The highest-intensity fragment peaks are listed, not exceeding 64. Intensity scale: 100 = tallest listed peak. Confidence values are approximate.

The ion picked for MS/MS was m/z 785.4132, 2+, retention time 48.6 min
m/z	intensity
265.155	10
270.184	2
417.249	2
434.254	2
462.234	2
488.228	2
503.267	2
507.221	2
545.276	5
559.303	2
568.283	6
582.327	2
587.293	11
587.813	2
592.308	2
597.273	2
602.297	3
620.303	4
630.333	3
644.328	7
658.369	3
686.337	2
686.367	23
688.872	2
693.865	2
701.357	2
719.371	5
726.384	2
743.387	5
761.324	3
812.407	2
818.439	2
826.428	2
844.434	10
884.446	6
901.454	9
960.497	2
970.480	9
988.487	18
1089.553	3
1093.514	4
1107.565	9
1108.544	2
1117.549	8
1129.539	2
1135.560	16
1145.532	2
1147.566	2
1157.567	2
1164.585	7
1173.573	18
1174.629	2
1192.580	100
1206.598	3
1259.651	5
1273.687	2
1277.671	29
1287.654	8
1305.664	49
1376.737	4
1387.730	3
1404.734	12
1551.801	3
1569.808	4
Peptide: MAERVVGTGSFGIVF 0.99
Formula: C71H112N18O20S | Precursor error: +6.2 ppm | Explained intensity: 79% | Order taken from the database: M1-R4
Peak identities:
265.155	10	y2
270.184	2	int. GIV
417.249	2	y4-H2O
434.254	2	n/a
462.234	2	n/a
488.228	2	b4
503.267	2	n/a
507.221	2	n/a
545.276	5	n/a
559.303	2	a5
568.283	6	b11++
582.327	2	y5
587.293	11	b5
587.813	2	n/a
592.308	2	n/a
597.273	2	n/a
602.297	3	n/a
620.303	4	n/a
630.333	3	n/a
644.328	7	b13-H2O++
658.369	3	a6
686.337	2	n/a
686.367	23	b6
688.872	2	n/a
693.865	2	b14-H2O++
701.357	2	n/a
719.371	5	n/a
726.384	2	y7
743.387	5	b7
761.324	3	n/a
812.407	2	n/a
818.439	2	n/a
826.428	2	b8-H2O
844.434	10	b8
884.446	6	y9
901.454	9	b9
960.497	2	a10
970.480	9	b10-H2O
988.487	18	b10
1089.553	3	n/a
1093.514	4	n/a
1107.565	9	a11
1108.544	2	n/a
1117.549	8	b11-H2O
1129.539	2	n/a
1135.560	16	b11
1145.532	2	n/a
1147.566	2	n/a
1157.567	2	n/a
1164.585	7	a12
1173.573	18	n/a
1174.629	2	n/a
1192.580	100	b12
1206.598	3	n/a
1259.651	5	n/a
1273.687	2	n/a
1277.671	29	a13
1287.654	8	b13-H2O
1305.664	49	b13
1376.737	4	a14
1387.730	3	n/a
1404.734	12	b14
1551.801	3	n/a
1569.808	4	precursor

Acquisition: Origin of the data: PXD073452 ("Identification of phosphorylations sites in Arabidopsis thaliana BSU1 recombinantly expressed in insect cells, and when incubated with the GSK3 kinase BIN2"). Sampled organism(s): Arabidopsis thaliana. The protease used was chymotrypsin.